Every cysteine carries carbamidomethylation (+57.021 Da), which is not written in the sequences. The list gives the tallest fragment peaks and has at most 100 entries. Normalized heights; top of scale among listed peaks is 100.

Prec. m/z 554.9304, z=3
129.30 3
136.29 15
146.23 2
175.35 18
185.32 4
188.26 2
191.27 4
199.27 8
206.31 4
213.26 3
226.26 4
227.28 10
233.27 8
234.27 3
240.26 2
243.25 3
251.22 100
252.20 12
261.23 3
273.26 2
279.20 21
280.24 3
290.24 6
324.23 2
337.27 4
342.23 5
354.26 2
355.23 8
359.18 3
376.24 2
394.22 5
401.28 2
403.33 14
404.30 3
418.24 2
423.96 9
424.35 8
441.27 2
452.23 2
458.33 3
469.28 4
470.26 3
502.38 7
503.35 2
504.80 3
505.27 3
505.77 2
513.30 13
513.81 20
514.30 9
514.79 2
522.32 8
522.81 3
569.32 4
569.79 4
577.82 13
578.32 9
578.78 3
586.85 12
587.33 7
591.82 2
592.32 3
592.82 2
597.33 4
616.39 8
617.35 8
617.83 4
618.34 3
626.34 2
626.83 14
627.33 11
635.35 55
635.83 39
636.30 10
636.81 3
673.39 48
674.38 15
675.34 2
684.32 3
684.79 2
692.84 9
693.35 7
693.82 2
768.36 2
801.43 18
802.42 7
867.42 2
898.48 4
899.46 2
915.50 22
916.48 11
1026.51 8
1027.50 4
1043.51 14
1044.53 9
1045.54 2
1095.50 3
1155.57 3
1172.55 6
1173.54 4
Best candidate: DYDPEQNKGNVLDR [very strong, 99%]
Precursor mass error: +2.9 ppm | Matched intensity: 58% | Cleavages seen: 12 of 13 | Measured neutral mass: 1661.769 Da | Order not fixed by the main ion series: D1-Y2
Assigned peaks:
136.29  imm Y
175.35  y1
251.22  a2
279.20  b2
290.24  y2
394.22  b3
401.28  y7++
403.33  y3
404.30  y3 13C
423.96  y11+++
458.33  y8++
502.38  y4
503.35  y4 13C
513.30  y9-H2O++
522.32  y9++
577.82  y10-H2O++
586.85  y10++
616.39  y5
635.35  y11++
673.39  y6
674.38  y6 13C
692.84  y12++
801.43  y7
802.42  y7 13C
915.50  y8
916.48  y8 13C
1043.51  y9
1044.53  y9 13C
1172.55  y10
1173.54  y10 13C

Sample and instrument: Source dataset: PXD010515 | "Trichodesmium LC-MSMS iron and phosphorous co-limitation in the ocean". Species of origin: Trichodesmium erythraeum IMS101. Digested with trypsin. The experiment used Orbitrap Fusion as its mass spectrometer. Fragment masses are of low resolution, good to about 0.5 m/z.